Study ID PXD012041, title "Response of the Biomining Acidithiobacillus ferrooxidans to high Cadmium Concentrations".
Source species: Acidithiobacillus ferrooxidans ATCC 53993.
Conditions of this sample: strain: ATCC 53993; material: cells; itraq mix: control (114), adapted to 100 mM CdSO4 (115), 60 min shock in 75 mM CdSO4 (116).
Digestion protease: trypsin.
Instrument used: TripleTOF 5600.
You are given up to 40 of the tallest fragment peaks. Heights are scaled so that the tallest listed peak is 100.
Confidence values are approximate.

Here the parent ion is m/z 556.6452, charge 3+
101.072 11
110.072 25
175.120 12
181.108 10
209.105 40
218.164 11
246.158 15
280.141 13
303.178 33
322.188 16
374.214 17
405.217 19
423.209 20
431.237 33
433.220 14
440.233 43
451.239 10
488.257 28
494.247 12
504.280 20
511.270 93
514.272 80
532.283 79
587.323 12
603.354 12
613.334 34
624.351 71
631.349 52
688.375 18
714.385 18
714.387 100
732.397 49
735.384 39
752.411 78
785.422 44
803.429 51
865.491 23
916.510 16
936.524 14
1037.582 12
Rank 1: (+144.10)-TQGTVTAIQIAHAGR
Certainty: 99%
Modifications: an iTRAQ 4-plex tag on the N-terminus | Intensity explained: 85% | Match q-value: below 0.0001 | Protein match: NADH:flavin oxidoreductase/NADH oxidase (DN052_14770, A0A2W1KKF6) | Species: Acidithiobacillus ferrooxidans | Order not fixed by the main ion series: A13-G14
Interpreted peaks: 110.072 immonium H | 175.120 y1 | 218.164 a1 | 246.158 b1 | 280.141 internal AHA | 303.178 y3 | 322.188 internal IAH | 374.214 b2 | 423.209 y4-17 | 431.237 b3 | 440.233 y4 | 494.247 y5-17 | 511.270 y5 | 514.272 b4-18 | 532.283 b4 | 603.354 a5 | 613.334 b5-18 | 624.351 y6 | 631.349 b5 | 714.387 b6-18 | 732.397 b6 | 735.384 y7-17 | 752.411 y7 | 785.422 b7-18 | 803.429 b7 | 865.491 y8 | 916.510 b8 | 936.524 y9 | 1037.582 y10